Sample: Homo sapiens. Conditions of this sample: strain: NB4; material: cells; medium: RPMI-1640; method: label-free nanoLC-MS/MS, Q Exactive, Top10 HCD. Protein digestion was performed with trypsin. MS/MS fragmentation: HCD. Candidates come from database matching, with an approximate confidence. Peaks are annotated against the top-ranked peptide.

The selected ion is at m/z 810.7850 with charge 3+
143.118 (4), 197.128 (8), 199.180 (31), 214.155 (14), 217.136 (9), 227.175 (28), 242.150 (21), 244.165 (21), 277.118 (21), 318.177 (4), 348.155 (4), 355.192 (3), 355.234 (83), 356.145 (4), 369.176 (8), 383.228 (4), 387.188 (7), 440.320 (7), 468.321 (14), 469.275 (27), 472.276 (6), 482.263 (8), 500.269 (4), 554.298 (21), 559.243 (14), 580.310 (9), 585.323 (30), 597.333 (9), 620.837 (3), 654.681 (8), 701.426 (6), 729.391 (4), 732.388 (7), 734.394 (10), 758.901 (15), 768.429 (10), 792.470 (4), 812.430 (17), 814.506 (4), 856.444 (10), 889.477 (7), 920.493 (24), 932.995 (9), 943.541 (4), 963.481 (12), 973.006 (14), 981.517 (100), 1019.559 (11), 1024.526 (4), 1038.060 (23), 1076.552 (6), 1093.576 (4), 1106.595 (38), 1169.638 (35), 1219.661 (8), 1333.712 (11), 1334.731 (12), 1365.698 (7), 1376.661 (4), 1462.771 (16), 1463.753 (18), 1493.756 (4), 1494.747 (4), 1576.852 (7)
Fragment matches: [(244.17, "y2+"), (469.28, "y4+"), (597.33, "y5+"), (734.39, "y6+"), (920.49, "y8+"), (1019.56, "y9+"), (1106.60, "y10+"), (1333.71, "y12+"), (1462.77, "y13+"), (889.48, "y16++"), (933.00, "y17++"), (981.52, "y18++"), (1038.06, "y19++"), (227.18, "b2+"), (355.23, "b3+"), (468.32, "b4+"), (355.19, "y3-NH3+"), (580.31, "y5-NH3+"), (973.01, "y18-NH3++"), (199.18, "a2+"), (440.32, "a4+"), (214.16, "internal LQ-CO"), (242.15, "internal LQ"), (387.19, "internal PSTT"), (500.27, "internal PSTTI")]
Best match: LLQLPSTTIENISVSVHQPQPK with an M+1 precursor - highly likely
Modifications: none | Explained intensity: 60% | Protein's organism: Homo sapiens